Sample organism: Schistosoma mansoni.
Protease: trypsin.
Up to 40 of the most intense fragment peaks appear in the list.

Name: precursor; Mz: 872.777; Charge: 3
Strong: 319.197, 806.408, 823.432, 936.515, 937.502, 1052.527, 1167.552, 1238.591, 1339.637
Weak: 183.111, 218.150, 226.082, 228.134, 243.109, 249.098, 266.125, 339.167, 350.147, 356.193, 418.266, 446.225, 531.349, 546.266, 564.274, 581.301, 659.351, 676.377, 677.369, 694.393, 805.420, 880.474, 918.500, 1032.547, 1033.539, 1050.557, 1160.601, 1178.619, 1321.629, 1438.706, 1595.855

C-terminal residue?
K, that is, lysine.

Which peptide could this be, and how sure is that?
1) QHTLTLEINQVTADDGGEYLVTAK [secure, 99%]

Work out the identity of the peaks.
mz,ion
218.150,y2
228.134,int(IN)
243.109,int(NQ)
249.098,b2-17
266.125,b2
319.197,y3
350.147,b3-17
356.193,int(INQ)
418.266,y4
531.349,y5
564.274,b5-17
581.301,b5
676.377,b6-18
694.393,b6
805.420,b7-18
806.408,b7-17
823.432,b7
880.474,y8
918.500,b8-18
936.515,b8
937.502,y9
1032.547,b9-18
1033.539,b9-17
1050.557,b9
1052.527,y10
1160.601,b10-18
1167.552,y11
1178.619,b10
1238.591,y12
1321.629,y13-18
1339.637,y13
1438.706,y14

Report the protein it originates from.
non-specific serine/threonine protein kinase (A0A5K4ELN3), residues 61 to 84; the same sequence is also encoded elsewhere (other genes: 1).